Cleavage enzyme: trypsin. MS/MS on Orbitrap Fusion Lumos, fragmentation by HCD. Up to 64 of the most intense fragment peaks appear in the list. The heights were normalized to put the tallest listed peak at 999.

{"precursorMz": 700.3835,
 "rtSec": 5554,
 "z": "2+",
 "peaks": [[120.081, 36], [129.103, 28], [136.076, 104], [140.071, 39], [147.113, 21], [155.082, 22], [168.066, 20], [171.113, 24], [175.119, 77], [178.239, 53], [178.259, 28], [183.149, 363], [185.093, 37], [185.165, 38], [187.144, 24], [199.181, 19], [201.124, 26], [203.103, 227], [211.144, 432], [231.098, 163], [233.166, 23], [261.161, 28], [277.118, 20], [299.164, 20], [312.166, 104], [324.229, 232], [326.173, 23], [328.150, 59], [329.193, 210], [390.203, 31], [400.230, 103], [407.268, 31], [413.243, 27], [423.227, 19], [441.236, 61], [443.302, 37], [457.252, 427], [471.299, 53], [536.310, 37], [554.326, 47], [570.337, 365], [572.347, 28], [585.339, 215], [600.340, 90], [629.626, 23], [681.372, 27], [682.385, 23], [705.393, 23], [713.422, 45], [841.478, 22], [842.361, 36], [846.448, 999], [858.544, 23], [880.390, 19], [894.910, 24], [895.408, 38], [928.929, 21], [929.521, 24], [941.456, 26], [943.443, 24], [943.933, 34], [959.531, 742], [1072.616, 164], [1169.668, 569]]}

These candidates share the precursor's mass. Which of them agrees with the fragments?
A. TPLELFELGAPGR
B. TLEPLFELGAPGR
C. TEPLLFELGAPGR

Candidate C: TEPLLFELGAPGR. Count the b and y ions that match: 9 for A, 9 for B and 13 for C.

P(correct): 99%
Peak annotations:
m/z 120.081: F immonium
m/z 155.082: PG internal
m/z 171.113: LG internal
m/z 175.119: y1
m/z 183.149: PL-CO internal
m/z 203.103: a2
m/z 211.144: PL internal
m/z 231.098: b2
m/z 233.166: LF-CO internal
m/z 261.161: LF internal
m/z 277.118: FE internal
m/z 312.166: y3-NH3
m/z 324.229: PLL internal
m/z 328.150: b3
m/z 329.193: y3
m/z 390.203: LFE internal
m/z 400.230: y4
m/z 423.227: b4-H2O
m/z 441.236: b4
m/z 457.252: y5
m/z 471.299: PLLF internal
m/z 536.310: b5-H2O
m/z 570.337: y6
m/z 585.339: y11 2+
m/z 600.340: PLLFE internal
m/z 681.372: y7-H2O
m/z 713.422: PLLFEL internal
m/z 846.448: y8
m/z 959.531: y9
m/z 1072.616: y10
m/z 1169.668: y11